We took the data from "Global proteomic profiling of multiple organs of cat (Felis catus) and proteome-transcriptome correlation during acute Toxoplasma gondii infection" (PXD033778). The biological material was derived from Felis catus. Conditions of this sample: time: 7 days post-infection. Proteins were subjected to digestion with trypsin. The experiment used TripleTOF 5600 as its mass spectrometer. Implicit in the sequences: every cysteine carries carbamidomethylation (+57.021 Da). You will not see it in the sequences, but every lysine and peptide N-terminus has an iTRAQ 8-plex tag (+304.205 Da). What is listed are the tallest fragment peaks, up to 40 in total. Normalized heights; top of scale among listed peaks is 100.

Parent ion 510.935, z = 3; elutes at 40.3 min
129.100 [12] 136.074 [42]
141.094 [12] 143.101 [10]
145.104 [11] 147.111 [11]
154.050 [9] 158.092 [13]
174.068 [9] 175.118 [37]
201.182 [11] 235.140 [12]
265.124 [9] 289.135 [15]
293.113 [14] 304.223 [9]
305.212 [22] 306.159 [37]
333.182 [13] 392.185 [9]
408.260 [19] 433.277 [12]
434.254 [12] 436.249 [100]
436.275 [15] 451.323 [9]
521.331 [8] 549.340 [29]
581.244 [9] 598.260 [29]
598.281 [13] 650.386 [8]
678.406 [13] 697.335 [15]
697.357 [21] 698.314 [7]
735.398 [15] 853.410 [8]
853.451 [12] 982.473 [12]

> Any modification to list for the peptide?
Nope.

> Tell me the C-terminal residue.
Arginine (R)

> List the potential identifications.
MIEGVVYEMR
ID confidence: almost certain, 99%

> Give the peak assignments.
136.074: immonium Y
158.092: y1-NH3
175.118: y1
289.135: y2-NH3
293.113: int YE
305.212: tag ion
306.159: y2
408.260: a1
436.249: b1
549.340: b2
581.244: y4-NH3
598.260: y4
650.386: a3
697.335: y5
735.398: b4
853.410: y7
982.473: y8

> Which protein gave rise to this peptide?
Myosin binding protein C3 (MYBPC3, A0ABI7YZK1), residues 835 to 844.

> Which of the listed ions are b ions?
b1, b2 and b4.